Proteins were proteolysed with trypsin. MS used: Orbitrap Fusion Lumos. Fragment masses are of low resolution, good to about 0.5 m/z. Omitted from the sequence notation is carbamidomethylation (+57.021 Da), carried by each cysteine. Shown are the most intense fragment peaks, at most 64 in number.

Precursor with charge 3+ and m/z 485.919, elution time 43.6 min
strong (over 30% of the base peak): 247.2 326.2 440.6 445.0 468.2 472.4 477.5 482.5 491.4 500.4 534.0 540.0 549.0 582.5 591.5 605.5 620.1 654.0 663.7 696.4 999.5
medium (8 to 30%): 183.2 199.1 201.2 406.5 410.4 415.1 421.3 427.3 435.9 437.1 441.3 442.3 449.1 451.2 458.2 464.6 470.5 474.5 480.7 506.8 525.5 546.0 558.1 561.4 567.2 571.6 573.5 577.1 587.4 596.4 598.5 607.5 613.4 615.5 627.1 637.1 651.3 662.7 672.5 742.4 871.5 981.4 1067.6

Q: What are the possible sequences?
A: EKQAREEQPLDI
Assignment confidence: probable, 90%
Other candidates: EKQRAEEQPLDI, unlikely, 5%

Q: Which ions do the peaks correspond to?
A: 247.2 [y2] | 427.3 [b7-H2O^2] | 491.4 [b8-H2O^2 or y8-H2O^2] | 500.4 [y8^2 or b8^2] | 540.0 [b9-H2O^2] | 549.0 [b9^2] | 596.4 [b5-NH3 or b10-H2O^2] | 605.5 [b10^2] | 613.4 [b5] | 654.0 [b11-H2O^2] | 662.7 [b11^2] | 663.7 [y11^2] | 742.4 [b6] | 871.5 [b7] | 981.4 [b8-H2O or y8-H2O] | 999.5 [y8 or b8]